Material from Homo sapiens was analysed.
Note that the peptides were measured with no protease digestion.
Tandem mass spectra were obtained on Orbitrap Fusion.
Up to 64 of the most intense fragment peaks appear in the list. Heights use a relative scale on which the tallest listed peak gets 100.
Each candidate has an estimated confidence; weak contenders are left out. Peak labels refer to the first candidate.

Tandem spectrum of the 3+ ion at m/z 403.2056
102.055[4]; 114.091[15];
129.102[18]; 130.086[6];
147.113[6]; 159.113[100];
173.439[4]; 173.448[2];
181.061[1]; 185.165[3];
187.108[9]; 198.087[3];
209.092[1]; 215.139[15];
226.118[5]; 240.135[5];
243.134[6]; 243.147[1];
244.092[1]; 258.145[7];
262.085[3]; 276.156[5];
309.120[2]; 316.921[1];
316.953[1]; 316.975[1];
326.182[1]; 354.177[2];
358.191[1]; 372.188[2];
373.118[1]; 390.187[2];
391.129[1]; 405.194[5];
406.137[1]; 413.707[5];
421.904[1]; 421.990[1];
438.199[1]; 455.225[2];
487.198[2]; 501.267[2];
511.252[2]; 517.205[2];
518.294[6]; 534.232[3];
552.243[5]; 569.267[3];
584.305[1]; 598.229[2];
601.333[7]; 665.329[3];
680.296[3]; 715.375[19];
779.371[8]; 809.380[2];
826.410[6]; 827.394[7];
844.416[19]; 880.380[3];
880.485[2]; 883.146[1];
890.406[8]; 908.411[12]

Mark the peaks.
147.113 (y(1)); 276.156 (y(2)); 518.294 (y(4)); 665.329 (y(5)); 779.371 (y(6)); 390.187 (y(6)^2); 908.411 (y(7)); 511.252 (y(8)^2); 187.108 (b(2)); 129.102 (y(1)-18); 130.086 (y(1)-17); 258.145 (y(2)-18); 501.267 (y(4)-17); 601.333 (y(5)-64); 715.375 (y(6)-64); 358.191 (y(6)-64^2); 844.416 (y(7)-64); 890.406 (y(7)-18); 159.113 (a(2)); 215.139 (int(IE-28)); 243.134 (int(IE)); 243.147 (int(NK)); 244.092 (int(EN)); 262.085 (int(NM[Oxidation])); 354.177 (int(NKE-18)); 372.188 (int(NKE)); 373.118 (int(ENM[Oxidation]-18)); 391.129 (int(ENM[Oxidation])); 102.055 (imm. E)

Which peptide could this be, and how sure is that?
- SVIENM[Oxidation]NKEK, probability 99%

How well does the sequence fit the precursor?
Error in ppm: +2.9 (calculated m/z 403.2044).

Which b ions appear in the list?
b2.